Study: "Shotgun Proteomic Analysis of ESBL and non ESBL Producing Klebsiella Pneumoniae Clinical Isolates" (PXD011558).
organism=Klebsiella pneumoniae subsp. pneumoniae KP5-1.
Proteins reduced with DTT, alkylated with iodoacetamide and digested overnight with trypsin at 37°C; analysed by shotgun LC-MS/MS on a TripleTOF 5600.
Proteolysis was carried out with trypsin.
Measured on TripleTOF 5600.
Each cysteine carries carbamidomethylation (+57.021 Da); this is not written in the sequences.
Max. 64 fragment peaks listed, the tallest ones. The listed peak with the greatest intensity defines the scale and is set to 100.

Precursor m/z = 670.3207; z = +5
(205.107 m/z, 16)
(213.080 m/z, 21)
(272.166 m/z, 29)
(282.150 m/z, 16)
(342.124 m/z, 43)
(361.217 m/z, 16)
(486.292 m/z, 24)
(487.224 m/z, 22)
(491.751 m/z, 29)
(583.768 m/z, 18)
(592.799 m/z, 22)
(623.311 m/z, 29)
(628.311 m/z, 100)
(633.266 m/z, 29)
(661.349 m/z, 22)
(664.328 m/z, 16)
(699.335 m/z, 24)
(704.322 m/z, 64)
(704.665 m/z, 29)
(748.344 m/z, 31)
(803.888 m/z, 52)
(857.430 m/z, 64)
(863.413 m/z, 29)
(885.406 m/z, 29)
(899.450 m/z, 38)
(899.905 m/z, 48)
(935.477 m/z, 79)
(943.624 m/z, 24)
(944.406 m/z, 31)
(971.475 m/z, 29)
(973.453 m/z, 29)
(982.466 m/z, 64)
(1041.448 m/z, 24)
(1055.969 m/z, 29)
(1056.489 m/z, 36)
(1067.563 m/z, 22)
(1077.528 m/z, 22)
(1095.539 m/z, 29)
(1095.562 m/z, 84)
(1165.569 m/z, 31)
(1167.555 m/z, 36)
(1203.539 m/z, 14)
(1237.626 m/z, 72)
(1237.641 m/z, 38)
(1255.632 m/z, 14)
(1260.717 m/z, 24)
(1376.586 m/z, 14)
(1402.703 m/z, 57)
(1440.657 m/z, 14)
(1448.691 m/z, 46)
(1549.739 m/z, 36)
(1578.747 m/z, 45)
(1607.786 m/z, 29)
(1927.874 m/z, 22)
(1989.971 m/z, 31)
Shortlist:
- ERPPTTWNLAAPDEYGFFANVNPHVDHPR (fairly confident)
Modified residues: none | Calculated monoisotopic mass: 3346.5908 Da | Precursor error: -7.1 ppm | Intensity explained: 61% | Cleavages seen: 13 of 28 | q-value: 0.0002 | Residues the ladder does not order: E1-N8, P12-E14, N20-V21, P23-H24, V25-H27, P28-R29
Assignments:
* 272.166 = y2
* 623.311 = y5
* 857.430 = y7
* 971.475 = y8
* 592.799 = y10^2
* 1255.632 = y11
* 628.311 = y11^2
* 1402.703 = y12
* 1549.739 = y13
* 803.888 = y14^2
* 885.406 = y15^2
* 1055.969 = y18^2
* 704.322 = y18^3
* 982.466 = b8
* 491.751 = b8^2
* 1095.562 = b9
* 1237.626 = b11
* 1578.747 = b14
* 899.905 = b16^2
* 973.453 = b17^2
* 1167.555 = y10-NH3
* 583.768 = y10-H2O^2
* 282.150 = b5-H2O^2
* 664.328 = b6-H2O
* 1077.528 = b9-H2O
* 1927.874 = b17-H2O
* 1067.563 = a9
* 342.124 = internal PDE
* 704.665 = y18^3 iso1